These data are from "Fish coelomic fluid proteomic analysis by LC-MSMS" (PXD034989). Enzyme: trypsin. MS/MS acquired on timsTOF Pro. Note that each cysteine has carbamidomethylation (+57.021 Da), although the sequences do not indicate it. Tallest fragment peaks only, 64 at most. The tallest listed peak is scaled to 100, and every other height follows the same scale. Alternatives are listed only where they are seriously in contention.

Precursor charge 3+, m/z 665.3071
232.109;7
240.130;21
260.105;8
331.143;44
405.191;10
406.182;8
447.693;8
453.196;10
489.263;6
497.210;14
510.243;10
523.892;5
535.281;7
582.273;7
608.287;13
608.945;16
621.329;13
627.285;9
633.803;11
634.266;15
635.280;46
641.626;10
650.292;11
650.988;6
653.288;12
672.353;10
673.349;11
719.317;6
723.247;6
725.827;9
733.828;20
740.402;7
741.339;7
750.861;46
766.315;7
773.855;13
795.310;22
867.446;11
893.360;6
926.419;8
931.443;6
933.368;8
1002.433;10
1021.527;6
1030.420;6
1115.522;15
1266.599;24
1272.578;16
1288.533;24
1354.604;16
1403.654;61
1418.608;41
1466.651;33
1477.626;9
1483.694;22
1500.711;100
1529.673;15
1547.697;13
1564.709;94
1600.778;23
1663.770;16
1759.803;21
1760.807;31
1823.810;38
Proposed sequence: AVCVPHDFHCVHLQM(ox)K
Confidence: confident
Mods: oxidation on M15
Monoisotopic mass: 1992.9121 Da
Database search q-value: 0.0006
From protein: Serpin peptidase inhibitor, clade G (C1 inhibitor), member 1 (serping1, A0A8C9Z060)
Protein positions: 279-294
Neutral mass: 1992.899 Da
Residues the ladder does not order: P5-D7, C10-V11, L13-K16
Peak labels: y4+ (535.281); y5+ (672.353); y7+ (931.443); y9++ (608.287); y12+ (1564.709); y13+ (1663.770); y14+ (1823.810); y15+++ (641.626); b3+ (331.143); b8+ (926.419); y7-CH4SO+ (867.446); y10-CH4SO+ (1266.599); y11-CH4SO+ (1403.654); y11-NH3++ (725.827); y12-CH4SO+ (1500.711); y12-NH3+ (1547.697); y12-H2O++ (773.855); y14-CH4SO+ (1759.803); int. PHDF (497.210); y14-CH4SO+ iso1 (1760.807)